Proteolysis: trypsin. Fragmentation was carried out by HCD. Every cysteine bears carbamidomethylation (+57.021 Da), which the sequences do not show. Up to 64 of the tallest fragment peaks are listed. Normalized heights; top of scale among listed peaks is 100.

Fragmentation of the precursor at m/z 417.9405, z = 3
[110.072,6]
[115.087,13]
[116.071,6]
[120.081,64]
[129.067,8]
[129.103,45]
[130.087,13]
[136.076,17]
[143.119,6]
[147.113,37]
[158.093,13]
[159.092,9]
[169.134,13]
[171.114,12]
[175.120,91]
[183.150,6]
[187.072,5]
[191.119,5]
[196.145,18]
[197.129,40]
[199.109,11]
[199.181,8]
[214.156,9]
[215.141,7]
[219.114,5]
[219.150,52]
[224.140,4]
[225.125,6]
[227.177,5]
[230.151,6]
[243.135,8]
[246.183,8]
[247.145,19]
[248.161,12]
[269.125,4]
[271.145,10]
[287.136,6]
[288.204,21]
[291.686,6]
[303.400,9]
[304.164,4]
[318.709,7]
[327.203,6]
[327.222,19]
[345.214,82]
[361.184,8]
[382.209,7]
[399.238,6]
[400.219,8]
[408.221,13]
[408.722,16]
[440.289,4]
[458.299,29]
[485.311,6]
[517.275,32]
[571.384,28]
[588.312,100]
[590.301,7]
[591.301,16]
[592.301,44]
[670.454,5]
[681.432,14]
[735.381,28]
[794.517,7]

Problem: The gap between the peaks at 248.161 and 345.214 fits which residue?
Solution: Gap 97.053: proline (P), residue mass 97.053.

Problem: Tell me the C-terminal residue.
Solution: K, that is, lysine.

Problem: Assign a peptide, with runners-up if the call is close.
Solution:
  KKVEPVILPTK: very strong, 99%

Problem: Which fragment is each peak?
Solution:
116.071	y2-17^2
129.103	b2^2
130.087	y1-17
147.113	y1
230.151	y2-18
248.161	y2
291.686	b5^2
327.203	y3-18
345.214	y3
440.289	y4-18
458.299	y4
485.311	b4
571.384	y5
670.454	y6
681.432	b6
794.517	b7

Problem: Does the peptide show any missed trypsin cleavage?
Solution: The count is 2, after K1 and K2.

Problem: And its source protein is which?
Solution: Mitochondrial ribosomal protein S34 (mRpS34, Q9VV39), residues 112 to 122.

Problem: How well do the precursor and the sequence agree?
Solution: Since the calculated m/z is 417.9393, the error works out to +2.8 ppm.